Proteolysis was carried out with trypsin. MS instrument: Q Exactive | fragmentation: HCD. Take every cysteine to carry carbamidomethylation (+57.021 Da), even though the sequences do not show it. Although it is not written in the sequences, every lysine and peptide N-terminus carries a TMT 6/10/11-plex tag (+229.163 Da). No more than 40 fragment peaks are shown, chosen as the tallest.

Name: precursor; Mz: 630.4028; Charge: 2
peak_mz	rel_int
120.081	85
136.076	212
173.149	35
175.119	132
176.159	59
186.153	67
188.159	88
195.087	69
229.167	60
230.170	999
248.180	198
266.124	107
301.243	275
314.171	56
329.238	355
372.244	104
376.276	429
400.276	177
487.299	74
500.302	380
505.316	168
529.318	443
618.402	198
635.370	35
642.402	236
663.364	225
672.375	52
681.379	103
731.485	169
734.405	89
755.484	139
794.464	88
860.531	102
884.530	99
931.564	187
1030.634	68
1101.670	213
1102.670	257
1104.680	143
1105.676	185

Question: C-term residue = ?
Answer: Lysine, K.

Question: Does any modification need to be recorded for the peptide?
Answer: None.

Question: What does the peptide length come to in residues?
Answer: The peptide has 7 residues.

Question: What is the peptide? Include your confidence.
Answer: VAELLEK
Confidence: secure

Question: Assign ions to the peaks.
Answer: {"y1": 376.276, "y2": 505.316, "y3": 618.402, "y4": 731.485, "y5": 860.531, "y6": 931.564, "b1": 329.238, "b2": 400.276, "b3": 529.318, "b4": 642.402, "b5": 755.484, "b6": 884.530, "a1": 301.243, "AEL internal": 314.171, "tag ion": 230.170}
Another precursor seems to contribute: AAQYACSLLGHALQR, charge 3, m/z 630.01; its peaks: y1 175.119, b2 372.244, y4 487.299, b3 500.302, b4 663.364, y6 681.379, b5 734.405, y7 794.464